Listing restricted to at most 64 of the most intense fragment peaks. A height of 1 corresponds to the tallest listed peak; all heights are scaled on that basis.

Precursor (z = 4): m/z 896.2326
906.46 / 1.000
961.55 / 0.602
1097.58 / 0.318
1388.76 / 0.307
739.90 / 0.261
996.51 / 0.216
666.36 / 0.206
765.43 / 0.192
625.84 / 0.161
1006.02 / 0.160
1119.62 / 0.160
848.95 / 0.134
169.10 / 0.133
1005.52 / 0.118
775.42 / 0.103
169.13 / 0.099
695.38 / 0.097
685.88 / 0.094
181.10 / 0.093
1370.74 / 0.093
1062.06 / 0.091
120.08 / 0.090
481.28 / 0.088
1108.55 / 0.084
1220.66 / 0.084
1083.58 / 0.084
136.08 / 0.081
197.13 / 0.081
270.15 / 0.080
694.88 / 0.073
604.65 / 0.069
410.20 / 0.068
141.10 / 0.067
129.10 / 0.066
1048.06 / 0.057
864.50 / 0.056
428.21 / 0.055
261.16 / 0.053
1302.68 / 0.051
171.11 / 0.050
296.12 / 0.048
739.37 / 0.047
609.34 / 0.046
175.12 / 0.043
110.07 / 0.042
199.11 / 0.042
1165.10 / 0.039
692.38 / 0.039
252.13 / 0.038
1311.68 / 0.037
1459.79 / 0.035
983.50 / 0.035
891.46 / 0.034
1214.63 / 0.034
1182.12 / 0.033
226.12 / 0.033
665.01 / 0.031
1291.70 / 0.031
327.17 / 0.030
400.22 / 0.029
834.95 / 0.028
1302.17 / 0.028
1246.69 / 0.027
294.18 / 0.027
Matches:
* RQRPIHLSFDIDAFDPTLAPATGTPVVGGLTYR (99%)
Elemental formula: C162H253N45O47
Error: +6.2 ppm
Share of listed intensity explained: 86%
From protein: Arginase-2, mitochondrial (ARG2, P78540)
Position in protein: 242-274
Precursor neutral mass: 3580.901 Da
Labelled peaks:
175.12	y1
609.34	y5
666.36	y6
765.43	y7
864.50	y8
961.55	y9
481.28	y9^2
1119.62	y11
1220.66	y12
1291.70	y13
1388.76	y14
694.88	y14^2
1459.79	y15
625.84	b10^2
739.90	b12^2
775.42	b13^2
848.95	b14^2
906.46	b15^2
604.65	b15^3
1005.52	b17^2
1062.06	b18^2
1097.58	b19^2
1370.74	y14-H2O
685.88	y14-H2O^2
996.51	b17-H2O^2
1302.17	b24-H2O^2
1302.68	b24-NH3^2
141.10	internal AP-CO
169.10	internal AP
169.13	internal PV-CO
171.11	internal GL
181.10	internal PT-H2O
197.13	internal PV
199.11	internal PT
252.13	internal PAT-H2O
270.15	internal PAT
327.17	internal PATG
428.21	internal PATGT
110.07	immonium H
120.08	immonium F
136.08	immonium Y
695.38	y14^2 M+1
1006.02	b17^2 M+1

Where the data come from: Sample from Homo sapiens. Recorded for this sample: strain: HEK293; material: cells; fraction: 08. Cleaved with trypsin. The peptide ions were fragmented by HCD.